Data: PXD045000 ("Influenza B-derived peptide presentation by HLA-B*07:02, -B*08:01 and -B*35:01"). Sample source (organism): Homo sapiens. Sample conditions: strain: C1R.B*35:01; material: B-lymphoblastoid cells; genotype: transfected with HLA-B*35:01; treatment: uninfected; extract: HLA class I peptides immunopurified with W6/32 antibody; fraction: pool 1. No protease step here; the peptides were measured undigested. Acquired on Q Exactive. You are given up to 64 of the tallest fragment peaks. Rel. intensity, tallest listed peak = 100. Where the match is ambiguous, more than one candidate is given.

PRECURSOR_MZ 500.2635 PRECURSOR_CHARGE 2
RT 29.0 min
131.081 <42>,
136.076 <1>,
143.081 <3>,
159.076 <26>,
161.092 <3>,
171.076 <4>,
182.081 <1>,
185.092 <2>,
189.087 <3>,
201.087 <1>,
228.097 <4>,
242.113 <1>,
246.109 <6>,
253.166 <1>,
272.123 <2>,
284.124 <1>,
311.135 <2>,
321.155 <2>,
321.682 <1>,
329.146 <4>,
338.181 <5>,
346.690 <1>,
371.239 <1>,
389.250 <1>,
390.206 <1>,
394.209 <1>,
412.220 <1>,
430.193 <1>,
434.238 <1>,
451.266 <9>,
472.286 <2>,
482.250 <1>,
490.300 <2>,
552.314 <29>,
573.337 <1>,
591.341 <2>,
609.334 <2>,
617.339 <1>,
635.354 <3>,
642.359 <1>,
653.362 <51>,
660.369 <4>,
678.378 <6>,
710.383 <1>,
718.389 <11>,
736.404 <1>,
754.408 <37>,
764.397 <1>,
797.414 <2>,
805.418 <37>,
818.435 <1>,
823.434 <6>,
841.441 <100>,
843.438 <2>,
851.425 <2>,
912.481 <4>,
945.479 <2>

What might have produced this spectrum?
SASTTTLRY
Confidence: 0.99
Other possibilities: none

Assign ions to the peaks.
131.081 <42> a2,
136.076 <1> imm(Y),
143.081 <3> unassigned,
159.076 <26> b2,
161.092 <3> int(ST-CO),
171.076 <4> int(ST-H2O),
182.081 <1> y1,
185.092 <2> unassigned,
189.087 <3> int(ST),
201.087 <1> unassigned,
228.097 <4> b3-H2O,
242.113 <1> unassigned,
246.109 <6> b3,
253.166 <1> unassigned,
272.123 <2> unassigned,
284.124 <1> unassigned,
311.135 <2> unassigned,
321.155 <2> y2-NH3,
321.682 <1> unassigned,
329.146 <4> b4-H2O,
338.181 <5> y2,
346.690 <1> unassigned,
371.239 <1> int(TLR),
389.250 <1> unassigned,
390.206 <1> unassigned,
394.209 <1> unassigned,
412.220 <1> y7-H2O²⁺,
430.193 <1> b5-H2O,
434.238 <1> y3-NH3,
451.266 <9> y3,
472.286 <2> int(TTLR),
482.250 <1> unassigned,
490.300 <2> unassigned,
552.314 <29> y4,
573.337 <1> unassigned,
591.341 <2> unassigned,
609.334 <2> unassigned,
617.339 <1> unassigned,
635.354 <3> y5-H2O,
642.359 <1> unassigned,
653.362 <51> y5,
660.369 <4> unassigned,
678.378 <6> unassigned,
710.383 <1> unassigned,
718.389 <11> unassigned,
736.404 <1> y6-H2O,
754.408 <37> y6,
764.397 <1> unassigned,
797.414 <2> unassigned,
805.418 <37> unassigned,
818.435 <1> b8,
823.434 <6> y7-H2O,
841.441 <100> y7,
843.438 <2> unassigned,
851.425 <2> unassigned,
912.481 <4> y8,
945.479 <2> unassigned

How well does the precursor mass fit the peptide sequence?
Compared with the calculated m/z (500.2589), the error amounts to +9.2 ppm.

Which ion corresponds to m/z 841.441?
The peak at m/z 841.441 belongs to y7, i.e. the last 7 residues (STTTLRY), charge 1+.

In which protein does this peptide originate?
Tubulin gamma-2 chain (TUBG2, Q9NRH3), residues 237 to 245 (other genes whose proteins hold it: 1).